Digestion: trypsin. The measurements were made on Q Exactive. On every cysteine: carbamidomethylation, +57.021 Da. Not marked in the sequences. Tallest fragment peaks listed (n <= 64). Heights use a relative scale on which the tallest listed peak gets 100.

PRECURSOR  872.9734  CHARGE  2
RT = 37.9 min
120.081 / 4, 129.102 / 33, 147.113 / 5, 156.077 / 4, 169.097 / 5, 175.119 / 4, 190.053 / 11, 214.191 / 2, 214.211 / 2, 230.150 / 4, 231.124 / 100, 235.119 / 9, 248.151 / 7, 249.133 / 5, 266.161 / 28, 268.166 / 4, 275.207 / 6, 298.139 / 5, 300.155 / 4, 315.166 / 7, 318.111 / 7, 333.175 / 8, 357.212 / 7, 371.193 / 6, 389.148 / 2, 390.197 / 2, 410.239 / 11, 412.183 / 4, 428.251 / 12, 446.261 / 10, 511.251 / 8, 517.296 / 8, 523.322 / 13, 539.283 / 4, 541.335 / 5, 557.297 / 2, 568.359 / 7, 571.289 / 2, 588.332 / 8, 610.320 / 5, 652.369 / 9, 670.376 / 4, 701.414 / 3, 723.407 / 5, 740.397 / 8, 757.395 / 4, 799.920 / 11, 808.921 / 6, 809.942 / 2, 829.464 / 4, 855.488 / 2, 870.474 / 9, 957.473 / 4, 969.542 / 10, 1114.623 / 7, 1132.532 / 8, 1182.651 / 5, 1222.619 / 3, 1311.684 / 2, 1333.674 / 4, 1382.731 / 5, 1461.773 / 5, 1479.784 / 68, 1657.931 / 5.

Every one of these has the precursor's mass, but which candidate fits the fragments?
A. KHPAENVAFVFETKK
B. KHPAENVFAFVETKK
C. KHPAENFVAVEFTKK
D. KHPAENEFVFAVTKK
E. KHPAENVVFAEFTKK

Answer: E
Series b and y, matched ions: 12 for A, 12 for B, 13 for C, 10 for D and 16 for E.

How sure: 0.99
Peak annotations: 120.081 -> F immonium, 129.102 -> y1-H2O, 147.113 -> y1, 248.151 -> b2-H2O, 249.133 -> b2-NH3, 266.161 -> b2, 275.207 -> y2, 298.139 -> internal-PAE, 412.183 -> internal-PAEN, 511.251 -> internal-PAENV, 523.322 -> y4, 610.320 -> internal-PAENVV, 652.369 -> y5, 723.407 -> y6, 740.397 -> y13 2+, 799.920 -> b14 2+, 808.921 -> y14 2+, 870.474 -> y7, 969.542 -> y8, 1182.651 -> y10, 1222.619 -> b11, 1311.684 -> y11, 1382.731 -> y12, 1461.773 -> y13-H2O, 1479.784 -> y13